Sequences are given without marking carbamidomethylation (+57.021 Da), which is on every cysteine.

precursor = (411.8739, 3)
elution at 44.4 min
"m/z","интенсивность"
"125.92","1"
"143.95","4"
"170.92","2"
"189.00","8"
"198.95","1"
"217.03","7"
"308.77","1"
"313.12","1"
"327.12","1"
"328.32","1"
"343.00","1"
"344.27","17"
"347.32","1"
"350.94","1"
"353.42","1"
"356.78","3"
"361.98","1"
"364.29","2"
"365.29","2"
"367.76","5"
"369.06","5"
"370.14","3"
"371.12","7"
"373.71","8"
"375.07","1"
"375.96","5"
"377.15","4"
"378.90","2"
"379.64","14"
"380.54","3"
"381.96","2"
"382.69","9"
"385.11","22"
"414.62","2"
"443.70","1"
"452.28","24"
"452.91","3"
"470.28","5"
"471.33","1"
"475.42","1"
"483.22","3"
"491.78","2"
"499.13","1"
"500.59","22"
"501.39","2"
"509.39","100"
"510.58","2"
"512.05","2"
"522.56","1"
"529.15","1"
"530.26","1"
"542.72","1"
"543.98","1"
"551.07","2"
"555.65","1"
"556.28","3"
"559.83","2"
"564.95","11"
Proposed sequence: DTNTDALRKAE (99%)
Elemental formula: C49H84N16O21 | Precursor mass error: +0.1 ppm | Share of listed intensity explained: 52% | Cleavages seen: 4 of 10 | Protein: Ribosome-associated molecular chaperone sks2 (sks2, Q10284) | Species: Schizosaccharomyces pombe | Precursor neutral mass: 1232.600 Da | Stretches of unproven order: T4-D5, A6-E11
Fragment annotation: y6²⁺ 344.27, y8²⁺ 452.28, y9²⁺ 509.39, y10²⁺ 559.83, b2 217.03, a2 189.00, y9-H2O²⁺ or y9-NH3²⁺ 500.59

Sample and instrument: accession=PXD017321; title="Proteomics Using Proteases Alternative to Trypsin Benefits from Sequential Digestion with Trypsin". The sample is from Schizosaccharomyces pombe OY26. Recorded for this sample: strain: oy26; material: whole cell lysate; extract: in-gel digest with GluC. Enzymatic digestion was performed using Glu-C. Spectra from LTQ Orbitrap Elite, fragmentation method CID. Low-resolution MS/MS; allow 0.5 m/z on fragment masses.